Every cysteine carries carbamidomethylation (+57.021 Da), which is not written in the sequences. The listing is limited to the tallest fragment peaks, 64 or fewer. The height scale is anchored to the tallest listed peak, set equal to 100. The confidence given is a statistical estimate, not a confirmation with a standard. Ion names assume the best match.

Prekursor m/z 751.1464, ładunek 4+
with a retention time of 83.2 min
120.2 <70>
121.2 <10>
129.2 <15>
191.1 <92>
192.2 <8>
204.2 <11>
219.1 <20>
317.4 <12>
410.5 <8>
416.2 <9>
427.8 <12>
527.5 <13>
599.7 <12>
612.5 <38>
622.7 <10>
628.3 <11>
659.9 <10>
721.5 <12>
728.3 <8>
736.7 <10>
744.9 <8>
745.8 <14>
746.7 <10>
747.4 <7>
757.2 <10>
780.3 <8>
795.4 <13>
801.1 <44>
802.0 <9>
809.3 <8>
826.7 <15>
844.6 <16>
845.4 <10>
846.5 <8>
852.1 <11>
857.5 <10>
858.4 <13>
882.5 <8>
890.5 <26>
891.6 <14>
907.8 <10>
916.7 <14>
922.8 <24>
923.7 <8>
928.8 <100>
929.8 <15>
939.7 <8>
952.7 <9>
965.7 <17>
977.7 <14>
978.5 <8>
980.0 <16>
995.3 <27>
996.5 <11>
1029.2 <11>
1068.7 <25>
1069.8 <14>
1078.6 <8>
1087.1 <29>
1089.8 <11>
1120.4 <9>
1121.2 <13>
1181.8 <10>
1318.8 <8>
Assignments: F immonium (120.2), y1-H2O (129.2), a2 (191.1), y2 (204.2), b2 (219.1), y3 (317.4), y4 (416.2), y6 (612.5), y21^3+ (747.4), y22^3+ (780.3), y15^2+ (809.3), y8 (826.7), y16^2+ (844.6), y24^3+ (852.1), b8-H2O (882.5), y26^3+ (928.8), y9 (939.7), b27^3+ (952.7), y27^3+ (977.7), y19^2+ (995.3), y10 (1068.7), y10 iso1 (1069.8), y21^2+ (1120.4), y11 (1181.8), y12 (1318.8)
Peptide candidates: {"AFDDNTVHLSLTANPSHLEIVDPVVLGK": "confident"}
Modifications: none | Formula: C134H213N35O43 | Backbone bonds with an ion: 18 of 27 | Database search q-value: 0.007 | Precursor neutral mass: 3000.556 Da | Stretches of unproven order: N5-T6, H8-L9, S10-T12, N14-S16, V21-D22, P23-V24

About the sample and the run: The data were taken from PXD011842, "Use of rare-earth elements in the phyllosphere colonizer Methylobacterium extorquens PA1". Sample species: Methylorubrum extorquens PA1. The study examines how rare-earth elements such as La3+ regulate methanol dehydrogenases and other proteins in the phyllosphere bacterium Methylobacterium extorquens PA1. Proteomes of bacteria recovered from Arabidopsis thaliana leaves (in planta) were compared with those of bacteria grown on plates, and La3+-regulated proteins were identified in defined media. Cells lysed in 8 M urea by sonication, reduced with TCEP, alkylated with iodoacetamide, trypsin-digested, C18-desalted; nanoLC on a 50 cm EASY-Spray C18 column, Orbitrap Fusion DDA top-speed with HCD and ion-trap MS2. Recorded for this sample: strain: PA1; material: bacterial cells; setting: in planta (Arabidopsis thaliana phyllosphere). Cleavage enzyme: trypsin. Measured on Orbitrap Fusion (HCD). Fragments were measured at unit resolution, so match them within 0.5 m/z.